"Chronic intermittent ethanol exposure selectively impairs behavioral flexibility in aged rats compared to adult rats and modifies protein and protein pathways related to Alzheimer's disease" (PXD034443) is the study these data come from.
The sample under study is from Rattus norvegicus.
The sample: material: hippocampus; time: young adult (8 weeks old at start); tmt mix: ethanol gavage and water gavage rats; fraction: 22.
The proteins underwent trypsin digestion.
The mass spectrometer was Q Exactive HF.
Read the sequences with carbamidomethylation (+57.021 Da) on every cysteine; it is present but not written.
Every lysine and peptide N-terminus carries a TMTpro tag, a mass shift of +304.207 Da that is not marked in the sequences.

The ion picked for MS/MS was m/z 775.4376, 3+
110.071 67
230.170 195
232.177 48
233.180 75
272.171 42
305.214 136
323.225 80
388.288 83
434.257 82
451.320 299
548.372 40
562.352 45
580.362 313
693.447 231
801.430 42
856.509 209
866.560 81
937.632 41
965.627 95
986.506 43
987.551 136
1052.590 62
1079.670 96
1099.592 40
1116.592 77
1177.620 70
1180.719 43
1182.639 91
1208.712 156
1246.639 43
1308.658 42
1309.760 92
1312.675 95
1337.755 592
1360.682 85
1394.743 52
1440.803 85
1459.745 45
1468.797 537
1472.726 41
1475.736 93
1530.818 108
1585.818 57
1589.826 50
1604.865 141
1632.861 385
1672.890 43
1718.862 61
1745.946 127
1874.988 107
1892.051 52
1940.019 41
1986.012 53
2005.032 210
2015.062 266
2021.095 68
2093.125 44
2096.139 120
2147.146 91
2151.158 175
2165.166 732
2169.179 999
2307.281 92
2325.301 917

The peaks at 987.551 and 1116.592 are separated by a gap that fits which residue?
Spacing 129.041 -> glutamate (E), residue mass 129.043.

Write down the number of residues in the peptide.
11 amino acid residues.

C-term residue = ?
Lysine, written K.

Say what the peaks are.
451.320 (y1), 580.362 (y2), 693.447 (y3), 856.509 (y4), 987.551 (y5), 1116.592 (y6), 434.257 (b1), 866.560 (b2), 965.627 (b3), 1079.670 (b4), 1208.712 (b5), 1337.755 (b6), 1468.797 (b7), 562.352 (y2-H2O), 937.632 (a3), 1180.719 (a5), 1309.760 (a6), 1440.803 (a7), 305.214 (whole tag)

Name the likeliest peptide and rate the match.
EKVNEEMYIEK, secure, 99%

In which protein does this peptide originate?
Calcium dependent secretion activator 2 (Cadps2, A0A8I6GDI0), residues 1202 to 1212; number of other genes with the same peptide: 1.

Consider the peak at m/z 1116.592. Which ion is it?
Assignment for m/z 1116.592: y6, i.e. the last 6 residues (EMYIEK), charge 1+.

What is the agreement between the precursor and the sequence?
Theory gives m/z 775.4378; the error is then -0.2 ppm.

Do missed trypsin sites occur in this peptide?
Missed cleavages: 1; C-terminal to K2.